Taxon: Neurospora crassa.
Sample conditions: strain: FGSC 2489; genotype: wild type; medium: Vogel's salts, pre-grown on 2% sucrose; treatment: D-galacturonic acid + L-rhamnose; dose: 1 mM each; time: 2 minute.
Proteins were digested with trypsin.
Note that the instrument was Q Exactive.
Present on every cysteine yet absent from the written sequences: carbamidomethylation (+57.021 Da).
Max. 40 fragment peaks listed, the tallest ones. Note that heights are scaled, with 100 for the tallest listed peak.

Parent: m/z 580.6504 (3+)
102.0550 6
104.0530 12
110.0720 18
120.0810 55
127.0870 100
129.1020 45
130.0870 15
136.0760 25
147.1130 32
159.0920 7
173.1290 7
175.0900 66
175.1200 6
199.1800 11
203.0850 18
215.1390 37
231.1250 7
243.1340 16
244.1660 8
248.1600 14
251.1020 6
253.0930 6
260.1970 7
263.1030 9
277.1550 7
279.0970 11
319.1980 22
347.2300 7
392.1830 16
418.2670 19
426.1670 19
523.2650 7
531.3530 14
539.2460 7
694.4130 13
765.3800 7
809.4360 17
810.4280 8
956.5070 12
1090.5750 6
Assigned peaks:
| m/z | ion |
|---|---|
| 102.0550 | E immonium |
| 104.0530 | M immonium |
| 110.0720 | H immonium |
| 129.1020 | y1-H2O |
| 130.0870 | y1-NH3 |
| 147.1130 | y1 |
| 215.1390 | a2 |
| 243.1340 | b2 |
| 260.1970 | y2 |
| 347.2300 | y3 |
| 418.2670 | y4 |
| 531.3530 | y5 |
| 765.3800 | b7 |
| 1090.5750 | y10 |
Best match: LEAAKHDLEMALASLK
Certainty: firm
Other candidates: none found
Explained intensity: 33%
Bonds covered: 8 of 15
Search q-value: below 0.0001
Neutral mass: 1738.929 Da